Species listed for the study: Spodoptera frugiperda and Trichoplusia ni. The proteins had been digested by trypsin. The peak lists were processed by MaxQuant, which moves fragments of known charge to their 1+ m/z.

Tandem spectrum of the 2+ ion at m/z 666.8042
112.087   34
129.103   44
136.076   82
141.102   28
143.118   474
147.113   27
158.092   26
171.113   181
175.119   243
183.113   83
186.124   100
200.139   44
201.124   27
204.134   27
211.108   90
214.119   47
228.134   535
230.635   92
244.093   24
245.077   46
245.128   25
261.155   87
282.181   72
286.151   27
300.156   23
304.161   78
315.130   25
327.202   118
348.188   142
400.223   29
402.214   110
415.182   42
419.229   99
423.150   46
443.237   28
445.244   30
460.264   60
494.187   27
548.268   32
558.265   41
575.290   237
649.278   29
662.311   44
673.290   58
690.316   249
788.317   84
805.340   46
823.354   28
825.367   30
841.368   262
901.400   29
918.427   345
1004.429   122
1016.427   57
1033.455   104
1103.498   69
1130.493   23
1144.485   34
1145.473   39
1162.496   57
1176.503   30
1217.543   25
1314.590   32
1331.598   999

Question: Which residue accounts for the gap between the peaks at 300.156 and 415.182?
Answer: It works out to 115.026, which fits aspartate (D) (residue mass 115.027).

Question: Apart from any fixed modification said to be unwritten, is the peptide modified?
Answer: No.

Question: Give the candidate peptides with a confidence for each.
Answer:
1. GIEDLDDDRER, high, 99%

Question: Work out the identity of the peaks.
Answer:
112.087,R-NH3 immonium
143.118,a2
158.092,y1-NH3
171.113,b2
175.119,y1
286.151,y2-H2O
300.156,b3
304.161,y2
415.182,b4
443.237,y3-NH3
460.264,y3
558.265,y4-NH3
575.290,y4
673.290,y5-NH3
690.316,y5
788.317,y6-NH3
805.340,y6
901.400,y7-NH3
918.427,y7
1016.427,y8-NH3
1033.455,y8
1144.485,y9-H2O
1145.473,y9-NH3
1162.496,y9

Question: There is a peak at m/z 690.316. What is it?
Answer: m/z 690.316 represents y5, namely the last 5 residues (DDRER), charge 1+.

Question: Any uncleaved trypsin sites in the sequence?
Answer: 1 altogether: after R9.

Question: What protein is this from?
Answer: Transient receptor potential cation channel protein painless (LOC118267414, A0A9R0D1Z4, Spodoptera frugiperda), residues 138 to 148 (shared; other genes: 1).